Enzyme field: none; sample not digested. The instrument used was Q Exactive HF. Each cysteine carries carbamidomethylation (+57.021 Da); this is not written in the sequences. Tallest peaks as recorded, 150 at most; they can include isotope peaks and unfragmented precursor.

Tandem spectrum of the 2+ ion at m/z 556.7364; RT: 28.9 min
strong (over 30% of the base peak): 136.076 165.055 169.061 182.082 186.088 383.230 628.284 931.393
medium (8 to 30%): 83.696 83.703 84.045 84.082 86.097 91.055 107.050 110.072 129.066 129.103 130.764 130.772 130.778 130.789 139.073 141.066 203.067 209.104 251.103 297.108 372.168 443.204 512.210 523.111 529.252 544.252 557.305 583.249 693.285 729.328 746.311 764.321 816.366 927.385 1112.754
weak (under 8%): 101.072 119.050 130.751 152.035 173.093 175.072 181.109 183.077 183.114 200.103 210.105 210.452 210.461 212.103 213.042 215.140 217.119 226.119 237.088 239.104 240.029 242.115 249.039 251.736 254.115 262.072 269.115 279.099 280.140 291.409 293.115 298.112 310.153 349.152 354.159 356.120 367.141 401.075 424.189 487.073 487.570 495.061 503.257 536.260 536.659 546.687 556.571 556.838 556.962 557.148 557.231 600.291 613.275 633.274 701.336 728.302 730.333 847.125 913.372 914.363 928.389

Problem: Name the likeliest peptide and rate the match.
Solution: GQYAHATSDY (prob. 0.99)

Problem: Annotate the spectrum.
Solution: 84.045 [Q-NH3 immonium], 101.072 [Q immonium], 110.072 [H immonium], 136.076 [Y immonium], 169.061 [b2-NH3], 173.093 [internal AT], 175.072 [internal SD-CO], 181.109 [internal AH-CO], 182.082 [y1], 186.088 [b2], 203.067 [internal SD], 209.104 [internal AH], 210.105 [internal AH 13C], 279.099 [y2-H2O], 280.140 [internal AHA], 297.108 [y2], 298.112 [y2 13C], 310.153 [internal HAT], 349.152 [b3], 372.168 [internal YAH], 443.204 [internal YAHA], 600.291 [a6], 628.284 [b6], 693.285 [y6], 701.336 [a7], 729.328 [b7], 730.333 [b7 13C], 746.311 [y7-H2O], 764.321 [y7], 816.366 [b8], 914.363 [b9-NH3], 927.385 [y8], 928.389 [y8 13C], 931.393 [b9]

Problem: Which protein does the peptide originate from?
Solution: Prickle-like protein 1 (PRICKLE1, Q96MT3), residues 732 to 741.

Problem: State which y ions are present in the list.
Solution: y1, y2, y6, y7 and y8.

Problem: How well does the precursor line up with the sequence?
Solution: Referenced to the computed m/z of 556.7358, the error is +1.1 ppm.

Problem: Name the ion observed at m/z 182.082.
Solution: The annotation at m/z 182.082 is y1, which stands for the last residue (Y), charge 1+.